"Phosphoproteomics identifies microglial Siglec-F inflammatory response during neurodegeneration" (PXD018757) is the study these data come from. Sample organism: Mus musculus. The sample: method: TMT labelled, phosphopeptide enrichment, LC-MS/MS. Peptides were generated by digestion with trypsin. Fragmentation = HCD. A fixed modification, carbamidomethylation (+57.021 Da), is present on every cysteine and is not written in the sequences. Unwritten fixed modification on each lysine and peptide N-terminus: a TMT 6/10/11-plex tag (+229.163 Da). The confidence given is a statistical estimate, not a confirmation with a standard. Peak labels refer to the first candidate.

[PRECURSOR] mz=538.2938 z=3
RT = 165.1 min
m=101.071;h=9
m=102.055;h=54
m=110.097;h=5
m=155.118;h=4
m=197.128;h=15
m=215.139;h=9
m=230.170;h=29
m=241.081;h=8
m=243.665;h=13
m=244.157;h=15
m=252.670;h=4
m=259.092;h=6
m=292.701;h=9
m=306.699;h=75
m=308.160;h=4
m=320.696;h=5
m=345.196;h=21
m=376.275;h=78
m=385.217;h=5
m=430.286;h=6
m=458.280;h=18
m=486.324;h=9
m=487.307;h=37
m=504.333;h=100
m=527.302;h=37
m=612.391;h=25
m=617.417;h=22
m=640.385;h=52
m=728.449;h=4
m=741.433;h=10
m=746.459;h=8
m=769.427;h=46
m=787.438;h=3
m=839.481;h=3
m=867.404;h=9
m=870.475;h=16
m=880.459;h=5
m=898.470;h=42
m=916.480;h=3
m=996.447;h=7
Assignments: 376.275 y1 +K | 504.333 y2 +Q | 252.670 y2²⁺ | 617.417 y3 +I | 746.459 y4 +E | 345.196 b1 +D | 458.280 b2 +L | 867.404 b5 +S(ph)LE | 996.447 b6 +E | 486.324 y2-H2O | 487.307 y2-NH3 | 244.157 y2-NH3²⁺ | 728.449 y4-H2O | 527.302 b3-H3PO4 | 640.385 b4-H3PO4 | 769.427 b5-H3PO4 | 898.470 b6-H3PO4 | 430.286 a2 | 241.081 internal EE-H2O | 259.092 internal EE | 101.071 imm. Q | 102.055 imm. E | 230.170 intact tag
ID: DLS(ph)LEEIQK [near certain]
Mods: phosphorylation on S3
Monoisotopic mass: 1611.8526 Da
Precursor neutral mass: 1611.860 Da